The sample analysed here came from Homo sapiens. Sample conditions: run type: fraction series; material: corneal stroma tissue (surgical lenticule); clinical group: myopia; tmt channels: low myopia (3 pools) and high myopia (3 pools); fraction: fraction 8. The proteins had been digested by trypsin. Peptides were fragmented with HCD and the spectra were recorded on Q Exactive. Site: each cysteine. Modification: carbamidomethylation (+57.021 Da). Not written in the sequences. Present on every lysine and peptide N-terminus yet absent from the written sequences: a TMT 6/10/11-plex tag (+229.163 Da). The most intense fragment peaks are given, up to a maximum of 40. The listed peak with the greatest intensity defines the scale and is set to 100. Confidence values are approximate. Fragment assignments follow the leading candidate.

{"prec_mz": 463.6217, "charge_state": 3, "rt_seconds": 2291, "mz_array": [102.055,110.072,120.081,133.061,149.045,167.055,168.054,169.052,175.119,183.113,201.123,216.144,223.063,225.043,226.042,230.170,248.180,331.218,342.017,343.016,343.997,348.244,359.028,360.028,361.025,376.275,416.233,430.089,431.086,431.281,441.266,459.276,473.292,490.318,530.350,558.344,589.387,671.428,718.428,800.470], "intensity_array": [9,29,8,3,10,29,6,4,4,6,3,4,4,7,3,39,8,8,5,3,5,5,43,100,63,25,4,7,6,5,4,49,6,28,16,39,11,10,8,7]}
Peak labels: 102.055 imm(E), 230.170 whole tag, 331.218 b1, 376.275 y1, 431.281 a2, 441.266 b2-H2O, 459.276 b2, 473.292 y2-NH3, 490.318 y2, 530.350 a3, 558.344 b3, 589.387 y3, 671.428 b4, 718.428 y4, 800.470 b5
ID: TQVIEVNK [high]
Modifications: only the fixed ones
Theoretical neutral mass: 1387.8441 Da
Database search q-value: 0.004
Source protein: Collagen alpha-3(VI) chain (COL6A3, P12111)
Protein positions: 436-443
Cleavage: one end was not made by the enzyme